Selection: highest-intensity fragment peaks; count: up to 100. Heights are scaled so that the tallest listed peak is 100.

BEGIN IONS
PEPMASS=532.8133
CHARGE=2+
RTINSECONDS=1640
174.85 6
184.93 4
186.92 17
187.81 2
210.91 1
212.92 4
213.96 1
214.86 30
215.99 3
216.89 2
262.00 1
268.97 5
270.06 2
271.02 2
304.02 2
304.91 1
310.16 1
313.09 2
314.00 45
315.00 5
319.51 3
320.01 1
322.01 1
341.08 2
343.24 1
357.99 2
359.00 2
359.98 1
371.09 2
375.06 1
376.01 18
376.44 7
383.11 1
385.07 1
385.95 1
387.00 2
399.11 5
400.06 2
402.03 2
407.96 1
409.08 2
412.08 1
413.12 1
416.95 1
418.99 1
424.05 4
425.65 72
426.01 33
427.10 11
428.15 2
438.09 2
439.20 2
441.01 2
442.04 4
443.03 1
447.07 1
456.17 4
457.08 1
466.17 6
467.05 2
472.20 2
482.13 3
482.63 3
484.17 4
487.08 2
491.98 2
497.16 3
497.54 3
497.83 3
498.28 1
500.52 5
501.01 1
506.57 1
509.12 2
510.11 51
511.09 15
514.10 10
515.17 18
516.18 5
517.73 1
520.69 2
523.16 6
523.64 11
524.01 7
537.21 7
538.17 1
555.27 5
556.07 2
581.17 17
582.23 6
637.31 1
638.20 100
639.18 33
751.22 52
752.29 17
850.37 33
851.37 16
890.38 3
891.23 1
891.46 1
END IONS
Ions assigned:
m/z 174.85: y1
m/z 186.92: a2
m/z 214.86: b2
m/z 314.00: b3
m/z 319.51: y6++
m/z 376.01: y7++
m/z 399.11: a4
m/z 425.65: y8++
m/z 427.10: b4
m/z 428.15: b4 13C
m/z 456.17: a5
m/z 466.17: b5-H2O
m/z 467.05: b5-H2O 13C
m/z 482.13: y9++
m/z 484.17: b5
m/z 510.11: y4
m/z 511.09: y4 13C
m/z 523.64: precursor-H2O++
m/z 537.21: b6-H2O
m/z 538.17: b6-H2O 13C
m/z 555.27: b6
m/z 556.07: b6 13C
m/z 581.17: y5
m/z 582.23: y5 13C
m/z 638.20: y6
m/z 639.18: y6 13C
m/z 751.22: y7
m/z 752.29: y7 13C
m/z 850.37: y8
m/z 851.37: y8 13C
m/z 890.38: b9
m/z 891.23: b9 13C
Match: TIVIGAPTHR
Est. probability: 99%
Also possible: none in contention
PTMs: none | Chemical formula: C47H81N15O13 | Precursor error: -1.7 ppm | Bond coverage: 7 of 9 | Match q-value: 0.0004

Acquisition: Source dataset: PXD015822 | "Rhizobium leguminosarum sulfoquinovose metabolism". The sample comes from Rhizobium cf. leguminosarum. Recorded for this sample: material: whole cell lysate; treatment: sulfoquinovose. Proteolytic enzyme: trypsin. Instrument: LTQ Orbitrap Elite, CID. Fragment tolerance: 0.5 m/z.